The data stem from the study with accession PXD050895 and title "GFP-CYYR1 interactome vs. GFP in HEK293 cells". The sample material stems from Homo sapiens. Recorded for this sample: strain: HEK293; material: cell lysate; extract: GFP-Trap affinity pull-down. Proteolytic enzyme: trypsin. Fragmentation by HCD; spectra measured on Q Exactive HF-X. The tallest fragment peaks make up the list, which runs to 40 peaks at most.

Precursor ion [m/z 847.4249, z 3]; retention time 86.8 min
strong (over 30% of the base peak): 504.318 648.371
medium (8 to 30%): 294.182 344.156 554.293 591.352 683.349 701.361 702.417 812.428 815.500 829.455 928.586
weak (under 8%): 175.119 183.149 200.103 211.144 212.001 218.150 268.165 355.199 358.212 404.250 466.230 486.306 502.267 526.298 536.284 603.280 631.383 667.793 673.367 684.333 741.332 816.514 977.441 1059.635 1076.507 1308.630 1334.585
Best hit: ELRETNSM(+15.99)VEEFMLLANISVAK
How sure: 99%
Modifications: oxidation on M8; Formula: C109H182N28O37S2; Precursor error: -5.2 ppm; Cleavages seen: 11 of 21; Measured neutral mass: 2539.253 Da; Stretches of unproven order: E1-M8, N17-I18, S19-V20, A21-K22
Fragment assignments: 218.15 (y2), 404.25 (y4), 631.38 (y6), 702.42 (y7), 815.50 (y8), 928.59 (y9), 1059.64 (y10), 977.44 (b8), 1076.51 (b9), 603.28 (b10^2+), 1334.59 (b11), 667.79 (b11^2+), 741.33 (b12^2+)